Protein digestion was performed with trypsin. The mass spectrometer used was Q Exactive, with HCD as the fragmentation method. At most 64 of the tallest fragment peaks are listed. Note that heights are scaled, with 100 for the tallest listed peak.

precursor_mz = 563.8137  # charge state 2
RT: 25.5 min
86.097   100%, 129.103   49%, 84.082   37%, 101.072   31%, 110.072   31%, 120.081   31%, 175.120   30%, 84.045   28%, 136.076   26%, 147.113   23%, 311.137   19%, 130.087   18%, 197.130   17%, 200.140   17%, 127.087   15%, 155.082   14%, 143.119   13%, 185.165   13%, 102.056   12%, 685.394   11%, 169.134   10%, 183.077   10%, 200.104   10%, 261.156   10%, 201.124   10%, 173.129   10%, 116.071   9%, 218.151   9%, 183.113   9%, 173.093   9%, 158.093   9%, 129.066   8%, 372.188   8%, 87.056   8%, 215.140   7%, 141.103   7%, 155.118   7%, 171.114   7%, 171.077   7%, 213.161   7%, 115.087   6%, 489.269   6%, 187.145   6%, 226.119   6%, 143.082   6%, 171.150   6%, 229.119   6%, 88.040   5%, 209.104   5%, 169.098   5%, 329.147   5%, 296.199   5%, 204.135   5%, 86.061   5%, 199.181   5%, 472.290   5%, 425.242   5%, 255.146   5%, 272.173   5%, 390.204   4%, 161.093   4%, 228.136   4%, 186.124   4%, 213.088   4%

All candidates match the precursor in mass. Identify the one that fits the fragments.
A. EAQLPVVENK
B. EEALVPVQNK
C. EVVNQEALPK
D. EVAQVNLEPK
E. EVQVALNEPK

Best fit: A

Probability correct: 99%
Labelled peaks: Imm-L/I (86.097), y1-H2O (129.103), Imm-K-NH3 (84.082), Imm-Q (101.072), Imm-E-H2O (84.045), y1 (147.113), b3-H2O (311.137), y1-NH3 (130.087), a1 (102.056), y6 (685.394), b2-H2O (183.077), y2 (261.156), a2 (173.093), y3-H2O (372.188), Imm-N (87.056), y4 (489.269), b3 (329.147), PVV internal (296.199), PVVE internal (425.242), y3 (390.204)